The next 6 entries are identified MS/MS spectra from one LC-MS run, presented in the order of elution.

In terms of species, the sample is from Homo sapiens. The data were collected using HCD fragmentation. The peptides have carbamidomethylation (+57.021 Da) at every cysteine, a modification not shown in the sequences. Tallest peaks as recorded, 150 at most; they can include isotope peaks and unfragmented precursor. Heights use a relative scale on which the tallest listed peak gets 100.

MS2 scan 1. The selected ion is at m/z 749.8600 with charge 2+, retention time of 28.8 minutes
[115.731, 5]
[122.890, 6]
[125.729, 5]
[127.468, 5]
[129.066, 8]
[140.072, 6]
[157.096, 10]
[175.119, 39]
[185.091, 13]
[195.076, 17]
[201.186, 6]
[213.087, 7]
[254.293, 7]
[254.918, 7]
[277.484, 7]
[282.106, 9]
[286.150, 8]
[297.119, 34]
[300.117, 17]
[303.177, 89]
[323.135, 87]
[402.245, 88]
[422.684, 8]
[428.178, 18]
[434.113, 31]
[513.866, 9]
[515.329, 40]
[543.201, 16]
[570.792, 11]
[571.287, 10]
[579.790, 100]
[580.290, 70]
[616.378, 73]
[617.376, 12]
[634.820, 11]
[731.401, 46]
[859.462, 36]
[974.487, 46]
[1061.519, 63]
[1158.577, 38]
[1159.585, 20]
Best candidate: [Gln->pyro-Glu]-QTQPSDQDTLVQR, 99%
Intensity explained: 85%
Cleavages seen: 11 of 12
Taxon: Homo sapiens
Explained peaks: 579.79 [y10(2+)] | 303.18 [y2] | 402.25 [y3] | 323.14 [b3-H2O] | 616.38 [y5] | 580.29 [y10(2+) M+1] | 1061.52 [y9] | 974.49 [y8] | 731.40 [y6] | 515.33 [y4] | 175.12 [y1] | 1158.58 [y10] | 859.46 [y7] | 1159.59 [y10 M+1] | 428.18 [internal QPSD] | 195.08 [b2-H2O] | 300.12 [internal PSD] | 543.20 [internal PSDQD] | 185.09 [a2] | 617.38 [y5 M+1] | 634.82 [y11-H2O(2+)] | 282.11 [internal PSD-H2O] | 286.15 [y2-NH3] | 213.09 [b2]

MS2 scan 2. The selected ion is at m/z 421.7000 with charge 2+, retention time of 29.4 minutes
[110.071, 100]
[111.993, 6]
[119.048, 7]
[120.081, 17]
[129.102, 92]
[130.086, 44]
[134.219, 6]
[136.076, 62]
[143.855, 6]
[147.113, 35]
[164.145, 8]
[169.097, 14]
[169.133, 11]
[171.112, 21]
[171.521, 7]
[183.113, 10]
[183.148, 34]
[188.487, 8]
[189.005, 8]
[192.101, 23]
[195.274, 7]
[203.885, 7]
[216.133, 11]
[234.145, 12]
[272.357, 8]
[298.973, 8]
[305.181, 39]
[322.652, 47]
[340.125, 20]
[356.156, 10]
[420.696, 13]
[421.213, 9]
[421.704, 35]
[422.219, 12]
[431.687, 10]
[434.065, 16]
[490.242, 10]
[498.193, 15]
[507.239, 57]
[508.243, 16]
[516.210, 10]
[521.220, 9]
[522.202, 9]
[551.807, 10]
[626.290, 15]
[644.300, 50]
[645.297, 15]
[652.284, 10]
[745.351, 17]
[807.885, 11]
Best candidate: PTHSDASK, 90%
Intensity explained: 59%
Cleavages seen: 6 of 7
Taxon: Homo sapiens
Explained peaks: 110.07 [Imm-H] | 129.10 [y1-H2O] | 507.24 [y5] | 644.30 [y6] | 322.65 [y6(2+)] | 130.09 [y1-NH3] | 305.18 [y3] | 147.11 [y1] | 421.70 [prec(2+)] | 171.11 [a2] | 340.13 [internal HSD] | 745.35 [y7] | 508.24 [y5 M+1] | 626.29 [y6-H2O] | 234.15 [y2] | 216.13 [y2-H2O]

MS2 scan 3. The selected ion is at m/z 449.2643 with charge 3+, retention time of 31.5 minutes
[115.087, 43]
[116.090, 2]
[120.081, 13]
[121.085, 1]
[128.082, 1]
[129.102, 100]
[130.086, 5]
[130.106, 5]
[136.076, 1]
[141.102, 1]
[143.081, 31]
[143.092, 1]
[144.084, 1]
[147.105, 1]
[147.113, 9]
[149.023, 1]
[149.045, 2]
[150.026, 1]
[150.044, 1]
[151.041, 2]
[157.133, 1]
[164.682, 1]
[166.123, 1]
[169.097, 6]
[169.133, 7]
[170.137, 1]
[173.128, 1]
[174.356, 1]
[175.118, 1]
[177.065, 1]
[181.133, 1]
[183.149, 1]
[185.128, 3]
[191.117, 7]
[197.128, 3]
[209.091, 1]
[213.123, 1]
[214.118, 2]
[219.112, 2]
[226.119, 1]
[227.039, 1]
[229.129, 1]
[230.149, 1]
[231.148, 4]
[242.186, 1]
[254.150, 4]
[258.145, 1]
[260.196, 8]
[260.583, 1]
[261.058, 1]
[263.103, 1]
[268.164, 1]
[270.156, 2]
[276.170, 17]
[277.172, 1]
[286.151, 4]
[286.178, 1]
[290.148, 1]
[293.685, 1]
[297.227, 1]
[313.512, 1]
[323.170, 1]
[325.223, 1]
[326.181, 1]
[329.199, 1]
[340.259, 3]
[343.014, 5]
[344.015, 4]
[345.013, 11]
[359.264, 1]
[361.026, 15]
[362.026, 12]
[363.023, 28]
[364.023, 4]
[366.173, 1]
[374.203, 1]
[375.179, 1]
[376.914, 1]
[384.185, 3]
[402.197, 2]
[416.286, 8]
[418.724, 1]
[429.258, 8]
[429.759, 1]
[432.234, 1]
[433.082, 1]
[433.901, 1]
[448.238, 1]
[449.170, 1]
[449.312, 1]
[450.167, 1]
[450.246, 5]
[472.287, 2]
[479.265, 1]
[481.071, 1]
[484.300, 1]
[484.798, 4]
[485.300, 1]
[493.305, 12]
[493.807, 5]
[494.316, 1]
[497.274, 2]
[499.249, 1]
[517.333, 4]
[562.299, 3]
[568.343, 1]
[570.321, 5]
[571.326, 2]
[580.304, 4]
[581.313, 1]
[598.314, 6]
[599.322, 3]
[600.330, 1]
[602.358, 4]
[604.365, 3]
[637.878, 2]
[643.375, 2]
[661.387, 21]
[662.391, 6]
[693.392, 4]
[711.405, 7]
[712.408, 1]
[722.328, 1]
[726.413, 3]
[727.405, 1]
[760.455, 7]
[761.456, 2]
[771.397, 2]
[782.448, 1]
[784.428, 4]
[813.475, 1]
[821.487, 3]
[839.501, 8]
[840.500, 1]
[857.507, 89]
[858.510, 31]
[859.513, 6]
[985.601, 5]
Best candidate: AAAFKPVGSTGVIK, 99%
Intensity explained: 69%
Cleavages seen: 13 of 13
Taxon: Homo sapiens
Explained peaks: 129.10 [y1-H2O] | 857.51 [y9] | 115.09 [a2] | 858.51 [y9 M+1] | 143.08 [b2] | 661.39 [y7] | 276.17 [internal FK] | 120.08 [Imm-F] | 493.31 [y10(2+)] | 147.11 [y1] | 839.50 [y9-H2O] | 416.29 [y4] | 260.20 [y2] | 429.26 [y9(2+)] | 191.12 [internal AF-CO] | 760.46 [y8] | 169.13 [internal PV-CO] | 859.51 [y9 M+2] | 662.39 [y7 M+1] | 493.81 [y10(2+) M+1] | 130.09 [y1-NH3] | 130.11 [y1-H2O M+1] | 985.60 [y10] | 517.33 [y5] | 254.15 [internal PVG] | 602.36 [y12(2+)] | 604.37 [y6] | 197.13 [internal PV] | 637.88 [y13(2+)] | 219.11 [internal AF] | 214.12 [b3] | 761.46 [y8 M+1] | 116.09 [a2 M+1] | 643.38 [y7-H2O] | 325.22 [internal KPV] | 429.76 [y9(2+) M+1] | 484.30 [y10-H2O(2+)] | 359.26 [y3] | 170.14 [internal PV-CO M+1] | 277.17 [internal FK M+1] | 258.15 [internal TGV] | 840.50 [y9-H2O M+1] | 499.25 [internal PVGSTG] | 290.15 [internal AAF] | 242.19 [y2-H2O] | 293.69 [y6-H2O(2+)] | 144.08 [b2 M+1] | 121.09 [Imm-F M+1]

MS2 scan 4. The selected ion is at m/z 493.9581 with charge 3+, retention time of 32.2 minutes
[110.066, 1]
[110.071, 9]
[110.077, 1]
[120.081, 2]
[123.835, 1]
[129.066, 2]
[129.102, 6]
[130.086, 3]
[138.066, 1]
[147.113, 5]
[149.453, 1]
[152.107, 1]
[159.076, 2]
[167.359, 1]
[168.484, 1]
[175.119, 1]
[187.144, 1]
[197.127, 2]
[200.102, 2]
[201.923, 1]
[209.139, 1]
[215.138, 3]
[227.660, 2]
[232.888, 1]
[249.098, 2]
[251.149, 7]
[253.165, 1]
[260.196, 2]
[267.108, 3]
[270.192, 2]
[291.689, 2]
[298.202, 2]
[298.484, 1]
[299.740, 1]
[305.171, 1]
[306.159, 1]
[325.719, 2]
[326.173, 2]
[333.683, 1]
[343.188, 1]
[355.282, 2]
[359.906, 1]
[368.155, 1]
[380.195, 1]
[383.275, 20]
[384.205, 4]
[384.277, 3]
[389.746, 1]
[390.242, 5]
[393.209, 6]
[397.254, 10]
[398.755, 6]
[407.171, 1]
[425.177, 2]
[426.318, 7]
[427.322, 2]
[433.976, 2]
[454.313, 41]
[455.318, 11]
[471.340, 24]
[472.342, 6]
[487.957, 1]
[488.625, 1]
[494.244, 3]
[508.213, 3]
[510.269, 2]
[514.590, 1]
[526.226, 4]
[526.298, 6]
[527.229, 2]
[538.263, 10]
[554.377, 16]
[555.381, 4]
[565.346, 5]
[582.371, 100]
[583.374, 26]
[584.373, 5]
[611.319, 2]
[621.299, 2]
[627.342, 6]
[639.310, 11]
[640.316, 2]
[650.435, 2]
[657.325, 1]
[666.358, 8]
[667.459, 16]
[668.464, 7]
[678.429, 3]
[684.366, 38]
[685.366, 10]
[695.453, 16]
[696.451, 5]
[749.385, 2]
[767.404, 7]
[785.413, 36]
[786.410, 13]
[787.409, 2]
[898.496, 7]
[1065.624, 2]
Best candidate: RILAQITGTEHLK, 99%
Intensity explained: 82%
Cleavages seen: 11 of 12
Taxon: Homo sapiens
Explained peaks: 582.37 [b5] | 454.31 [b4] | 684.37 [y6] | 785.41 [y7] | 583.37 [b5 M+1] | 383.28 [b3] | 667.46 [a6] | 695.45 [b6] | 554.38 [a5] | 786.41 [y7 M+1] | 455.32 [b4 M+1] | 397.25 [y3] | 685.37 [y6 M+1] | 110.07 [Imm-H] | 666.36 [y6-H2O] | 767.40 [y7-H2O] | 251.15 [internal HL] | 426.32 [a4] | 898.50 [y8] | 668.46 [a6 M+1] | 393.21 [y7(2+)] | 627.34 [y5] | 398.76 [b7(2+)] | 129.10 [y1-H2O] | 526.30 [y4] | 147.11 [y1] | 565.35 [b5-NH3] | 390.24 [b7-NH3(2+)] | 696.45 [b6 M+1] | 584.37 [b5 M+2] | 384.21 [y7-H2O(2+)] | 555.38 [a5 M+1] | 267.11 [internal EH] | 130.09 [y1-NH3] | 215.14 [internal IT] | 678.43 [b6-NH3] | 384.28 [b3 M+1] | 200.10 [internal AQ] | 425.18 [internal GTEH] | 197.13 [internal IT-H2O] | 270.19 [b2] | 260.20 [y2] | 787.41 [y7 M+2] | 159.08 [internal TG] | 249.10 [internal EH-H2O] | 227.66 [b4(2+)] | 355.28 [a3] | 291.69 [b5(2+)] | 427.32 [a4 M+1] | 333.68 [y6-H2O(2+)] | 487.96 [prec-H2O(3+)] | 380.20 [internal EHL] | 305.17 [y5-H2O(2+)] | 389.75 [b7-H2O(2+)] | 368.16 [internal TEH] | 253.17 [b2-NH3] | 187.14 [internal IT-CO]

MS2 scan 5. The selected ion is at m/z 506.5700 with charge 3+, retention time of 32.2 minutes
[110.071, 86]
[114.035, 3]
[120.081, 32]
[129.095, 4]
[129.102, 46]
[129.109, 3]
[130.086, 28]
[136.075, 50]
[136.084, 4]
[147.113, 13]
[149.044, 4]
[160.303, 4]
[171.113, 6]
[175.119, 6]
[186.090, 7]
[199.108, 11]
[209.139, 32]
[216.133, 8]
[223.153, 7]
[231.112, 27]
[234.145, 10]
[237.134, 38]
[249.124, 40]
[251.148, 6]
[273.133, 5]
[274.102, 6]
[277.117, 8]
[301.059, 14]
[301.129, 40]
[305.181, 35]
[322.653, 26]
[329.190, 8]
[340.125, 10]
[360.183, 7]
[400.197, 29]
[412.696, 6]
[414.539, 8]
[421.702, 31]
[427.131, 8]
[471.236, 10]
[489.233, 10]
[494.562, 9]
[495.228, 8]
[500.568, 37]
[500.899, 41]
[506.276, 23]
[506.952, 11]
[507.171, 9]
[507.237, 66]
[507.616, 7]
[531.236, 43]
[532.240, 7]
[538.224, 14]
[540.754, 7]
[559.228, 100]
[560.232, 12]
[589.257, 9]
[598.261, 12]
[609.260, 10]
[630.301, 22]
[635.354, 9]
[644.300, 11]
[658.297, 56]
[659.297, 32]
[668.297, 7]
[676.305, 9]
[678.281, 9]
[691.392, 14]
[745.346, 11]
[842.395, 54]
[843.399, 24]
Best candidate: EFYHVPTHSDASK, 99%
Intensity explained: 74%
Cleavages seen: 8 of 12
Taxon: Homo sapiens
Explained peaks: 559.23 [b4-H2O] | 110.07 [Imm-H] | 658.30 [b5-H2O] | 842.40 [y8] | 136.08 [Imm-Y] | 129.10 [y1-H2O] | 500.90 [prec-NH3(3+)] | 249.12 [a2] | 301.13 [internal YH] | 237.13 [internal HV] | 500.57 [prec-H2O(3+)] | 305.18 [y3] | 209.14 [internal HV-CO] | 659.30 [b5-H2O M+1] | 120.08 [Imm-F] | 421.70 [y8(2+)] | 400.20 [internal YHV] | 130.09 [y1-NH3] | 322.65 [y6(2+)] | 843.40 [y8 M+1] | 538.22 [internal PTHSD] | 147.11 [y1] | 560.23 [b4-H2O M+1] | 598.26 [b10-H2O(2+)] | 745.35 [y7] | 644.30 [y6] | 199.11 [internal PT] | 340.13 [internal HSD] | 234.15 [y2] | 489.23 [y5-H2O] | 471.24 [y9(2+)] | 609.26 [internal PTHSDA] | 676.31 [b5] | 216.13 [y2-H2O] | 277.12 [b2] | 540.75 [b9-H2O(2+)] | 412.70 [y8-H2O(2+)] | 274.10 [internal SDA] | 171.11 [internal PT-CO] | 273.13 [internal YH-CO]

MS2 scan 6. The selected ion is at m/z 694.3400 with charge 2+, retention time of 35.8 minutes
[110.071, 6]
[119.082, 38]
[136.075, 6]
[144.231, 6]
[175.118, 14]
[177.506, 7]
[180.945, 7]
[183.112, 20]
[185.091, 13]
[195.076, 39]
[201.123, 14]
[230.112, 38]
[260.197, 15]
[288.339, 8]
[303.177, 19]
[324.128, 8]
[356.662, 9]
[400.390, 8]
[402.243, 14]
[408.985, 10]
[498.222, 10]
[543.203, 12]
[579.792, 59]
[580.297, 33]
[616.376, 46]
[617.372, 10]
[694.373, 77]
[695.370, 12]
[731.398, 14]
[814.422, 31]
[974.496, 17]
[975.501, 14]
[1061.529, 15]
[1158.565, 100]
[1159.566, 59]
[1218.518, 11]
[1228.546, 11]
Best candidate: TQPSDQDTLVQR, 99%
Intensity explained: 56%
Cleavages seen: 8 of 11
Taxon: Homo sapiens
Explained peaks: 1158.57 [y10] | 1159.57 [y10 M+1] | 579.79 [y10(2+)] | 616.38 [y5] | 230.11 [b2] | 580.30 [y10(2+) M+1] | 303.18 [y2] | 974.50 [y8] | 1061.53 [y9] | 402.24 [y3] | 731.40 [y6] | 175.12 [y1] | 975.50 [y8 M+1] | 185.09 [internal PS] | 543.20 [internal PSDQD]